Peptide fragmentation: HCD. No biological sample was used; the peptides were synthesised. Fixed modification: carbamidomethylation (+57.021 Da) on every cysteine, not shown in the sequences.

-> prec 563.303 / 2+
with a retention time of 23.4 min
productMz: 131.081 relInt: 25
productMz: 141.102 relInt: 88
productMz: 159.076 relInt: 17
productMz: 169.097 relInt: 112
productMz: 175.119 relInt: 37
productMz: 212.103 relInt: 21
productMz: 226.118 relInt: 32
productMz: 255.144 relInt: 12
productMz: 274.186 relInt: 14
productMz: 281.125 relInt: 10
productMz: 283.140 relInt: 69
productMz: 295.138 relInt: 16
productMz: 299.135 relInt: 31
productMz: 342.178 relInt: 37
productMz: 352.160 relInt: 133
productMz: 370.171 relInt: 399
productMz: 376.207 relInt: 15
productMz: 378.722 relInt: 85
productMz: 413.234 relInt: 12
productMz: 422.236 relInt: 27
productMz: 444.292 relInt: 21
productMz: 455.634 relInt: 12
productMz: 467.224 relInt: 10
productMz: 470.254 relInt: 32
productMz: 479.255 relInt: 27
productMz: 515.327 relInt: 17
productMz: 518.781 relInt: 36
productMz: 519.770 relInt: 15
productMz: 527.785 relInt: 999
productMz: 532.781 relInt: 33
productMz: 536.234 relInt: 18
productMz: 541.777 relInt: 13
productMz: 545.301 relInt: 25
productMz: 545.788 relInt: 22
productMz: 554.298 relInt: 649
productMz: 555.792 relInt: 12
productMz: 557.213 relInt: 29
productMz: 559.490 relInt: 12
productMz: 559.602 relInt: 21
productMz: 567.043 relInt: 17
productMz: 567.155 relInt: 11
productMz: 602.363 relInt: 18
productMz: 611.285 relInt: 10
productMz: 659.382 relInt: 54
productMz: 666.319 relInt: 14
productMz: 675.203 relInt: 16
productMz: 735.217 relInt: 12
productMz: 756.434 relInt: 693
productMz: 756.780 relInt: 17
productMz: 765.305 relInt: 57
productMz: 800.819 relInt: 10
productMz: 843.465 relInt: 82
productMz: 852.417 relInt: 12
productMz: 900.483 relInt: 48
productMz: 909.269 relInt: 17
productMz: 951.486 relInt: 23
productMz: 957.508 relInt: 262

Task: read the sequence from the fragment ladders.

The 2+ precursor at m/z 563.303 corresponds to a neutral mass of 1124.591 Da.

The y series is read from the C-terminus and starts from water plus a proton (19.018):
y1 175.119: +156.101 = R
y2 274.186: +99.067 = V
y4 444.292: +170.106 = a mass that would fit A + V, or G + L/I
y5 515.327: +71.035 = A
y6 602.363: +87.036 = S
y7 659.382: +57.019 = G
y8 756.434: +97.052 = P
y9 843.465: +87.031 = S
y10 900.483: +57.018 = G
y11 957.508: +57.025 = G
Last y ion to MH+: 168.09 = a mass that would fit A + P

b ions in order from the N-terminus, measured from a proton (1.007):
b2 169.097: +168.090 = a mass that would fit A + P
b3 226.118: +57.021 = G
b4 283.140: +57.022 = G
b5 370.171: +87.031 = S
b6 467.224: +97.053 = P
b(n) 852.417: +385.193 = unidentified residues
b(n) 951.486: +99.069 = V
Remaining mass between the last b ion and MH+ - H2O: 156.10 = R

What the steps support is <168.090>GGSPGSA<170.106>VR; they leave the rest open.

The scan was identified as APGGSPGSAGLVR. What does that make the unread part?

Gap 168.090 -> AP (168.090)
Gap 170.106 -> GL (170.106)
Total: 1124.594 Da calculated, 1124.591 Da from the precursor.

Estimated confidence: confident, 99%
Peak labels:
175.119  y1
274.186  y2
444.292  y4
515.327  y5
602.363  y6
659.382  y7
756.434  y8
378.722  y8(2+)
843.465  y9
422.236  y9(2+)
900.483  y10
957.508  y11
479.255  y11(2+)
527.785  y12(2+)
169.097  b2
226.118  b3
283.140  b4
370.171  b5
467.224  b6
852.417  b11
951.486  b12
413.234  y9-H2O(2+)
470.254  y11-H2O(2+)
518.781  y12-H2O(2+)
352.160  b5-H2O
141.102  a2
255.144  a4
342.178  a5
554.298  parent-H2O(2+)
131.081  int. SA-CO
159.076  int. SA
212.103  int. PGG
299.135  int. PGGS